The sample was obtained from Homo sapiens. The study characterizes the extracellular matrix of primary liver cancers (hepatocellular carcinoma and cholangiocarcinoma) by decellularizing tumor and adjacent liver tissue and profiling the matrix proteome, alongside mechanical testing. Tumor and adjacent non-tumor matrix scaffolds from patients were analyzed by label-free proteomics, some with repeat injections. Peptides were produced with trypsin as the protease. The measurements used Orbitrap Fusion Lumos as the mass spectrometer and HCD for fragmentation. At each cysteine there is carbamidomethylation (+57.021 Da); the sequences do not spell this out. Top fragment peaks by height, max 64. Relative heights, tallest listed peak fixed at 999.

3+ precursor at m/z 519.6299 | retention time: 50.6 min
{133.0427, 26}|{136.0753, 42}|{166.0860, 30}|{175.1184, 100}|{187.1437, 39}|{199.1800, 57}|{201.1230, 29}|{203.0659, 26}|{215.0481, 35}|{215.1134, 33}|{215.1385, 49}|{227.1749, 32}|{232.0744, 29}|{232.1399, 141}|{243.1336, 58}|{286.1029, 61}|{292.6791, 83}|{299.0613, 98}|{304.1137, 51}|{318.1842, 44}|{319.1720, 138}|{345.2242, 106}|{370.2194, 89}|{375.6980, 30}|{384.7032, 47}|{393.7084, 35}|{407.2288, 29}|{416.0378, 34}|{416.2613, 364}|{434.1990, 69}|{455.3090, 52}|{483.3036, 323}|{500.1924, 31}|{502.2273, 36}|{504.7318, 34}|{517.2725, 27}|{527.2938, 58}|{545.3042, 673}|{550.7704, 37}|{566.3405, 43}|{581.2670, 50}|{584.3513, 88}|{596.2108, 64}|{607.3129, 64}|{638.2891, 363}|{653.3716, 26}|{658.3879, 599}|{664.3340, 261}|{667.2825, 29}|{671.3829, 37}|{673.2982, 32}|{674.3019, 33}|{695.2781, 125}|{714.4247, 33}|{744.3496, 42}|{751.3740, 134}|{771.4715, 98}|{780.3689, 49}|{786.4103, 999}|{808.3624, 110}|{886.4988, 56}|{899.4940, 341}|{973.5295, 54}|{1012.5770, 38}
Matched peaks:
175.12: y1 +R
232.14: y2 +G
345.22: y3 +L
416.26: y4 +A
545.30: y5 +E
658.39: y6 +L
771.47: y7 +I
886.50: y8 +D
973.53: y9 +S
370.22: b4
483.30: b5 +I
584.35: b6 +T
292.68: b6++
671.38: b7 +S
786.41: b8 +D
393.71: b8++
899.49: b9 +I
1012.58: b10 +L
215.11: y2-NH3
527.29: y5-H2O
566.34: b6-H2O
653.37: b7-H2O
384.70: b8-H2O++
455.31: a5
187.14: int(IT-CO)
199.18: int(IL-CO)
203.07: int(SD)
215.14: int(IT)
227.17: int(IL)
243.13: int(LE)
286.10: int(TSD-H2O)
304.11: int(TSD)
Sequence: RAAAITSDILEALGR
How sure: 99%
Modified residues: none | Molecular formula: C66H117N21O22 | Error: -0.2 ppm | Intensity explained: 69% | Bonds covered: 11 of 14 | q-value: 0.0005 | Protein: Periostin (POSTN, Q15063) | Protein positions: 251-265 | Neutral mass: 1555.868 Da | Specificity: one end was not made by the enzyme | Order not fixed by the main ion series: R1-A4